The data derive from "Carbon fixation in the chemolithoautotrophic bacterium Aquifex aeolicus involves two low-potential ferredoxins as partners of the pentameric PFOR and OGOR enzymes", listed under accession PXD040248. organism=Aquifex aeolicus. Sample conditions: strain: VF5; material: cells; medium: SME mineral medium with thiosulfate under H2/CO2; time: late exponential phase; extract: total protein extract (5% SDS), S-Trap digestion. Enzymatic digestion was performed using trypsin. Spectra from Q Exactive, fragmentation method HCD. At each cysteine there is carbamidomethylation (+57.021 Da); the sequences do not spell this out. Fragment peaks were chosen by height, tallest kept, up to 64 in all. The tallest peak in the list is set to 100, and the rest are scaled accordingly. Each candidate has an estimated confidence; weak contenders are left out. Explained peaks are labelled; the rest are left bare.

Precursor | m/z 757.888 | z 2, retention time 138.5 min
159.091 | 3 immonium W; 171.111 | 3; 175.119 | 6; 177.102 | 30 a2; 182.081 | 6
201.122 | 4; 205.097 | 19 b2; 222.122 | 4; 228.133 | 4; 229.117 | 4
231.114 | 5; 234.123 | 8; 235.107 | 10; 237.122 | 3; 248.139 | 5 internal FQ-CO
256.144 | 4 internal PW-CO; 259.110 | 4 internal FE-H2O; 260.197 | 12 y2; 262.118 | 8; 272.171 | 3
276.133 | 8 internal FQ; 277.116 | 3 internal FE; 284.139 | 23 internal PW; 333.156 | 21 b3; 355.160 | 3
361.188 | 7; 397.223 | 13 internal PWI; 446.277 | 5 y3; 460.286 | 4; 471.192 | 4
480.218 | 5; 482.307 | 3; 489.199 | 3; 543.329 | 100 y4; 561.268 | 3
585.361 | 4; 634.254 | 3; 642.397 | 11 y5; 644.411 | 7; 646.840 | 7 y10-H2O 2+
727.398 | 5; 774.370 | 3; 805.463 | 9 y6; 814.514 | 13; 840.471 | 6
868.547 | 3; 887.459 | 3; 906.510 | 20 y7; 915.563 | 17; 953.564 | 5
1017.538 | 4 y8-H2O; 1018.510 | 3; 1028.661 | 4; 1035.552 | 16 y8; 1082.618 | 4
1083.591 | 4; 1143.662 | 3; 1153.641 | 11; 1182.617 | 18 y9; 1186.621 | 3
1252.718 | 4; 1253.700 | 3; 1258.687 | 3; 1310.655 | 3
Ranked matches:
- GFQFETYVPWIK: 99%
PTMs: none; Matched intensity: 61%; Protein match: NADH dehydrogenase I chain M (nuoM1, O67341); Taxon: Aquifex aeolicus; Residues the ladder does not order: G1-F2, I11-K12